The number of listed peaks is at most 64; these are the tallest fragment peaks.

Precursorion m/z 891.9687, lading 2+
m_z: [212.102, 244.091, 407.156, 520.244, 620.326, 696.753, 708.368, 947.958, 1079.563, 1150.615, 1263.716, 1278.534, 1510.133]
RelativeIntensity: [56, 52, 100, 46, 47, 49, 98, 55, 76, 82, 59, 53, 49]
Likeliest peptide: NEYLLALEATNASVFK, probability 90%
Mods: none; Formula: C81H127N19O26; Error: +1.6 ppm; Share of listed intensity explained: 50%; Bonds covered: 5 of 15; Order taken from the database: N1-E2, L7-K16
Ions assigned:
b2	244.09
b3	407.16
b4	520.24
y10	1079.56
y11	1150.62
y12	1263.72

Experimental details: Taxon: Mus musculus. Digestion enzyme: trypsin. The instrument in this experiment was Orbitrap Exploris 480; ions were fragmented by HCD.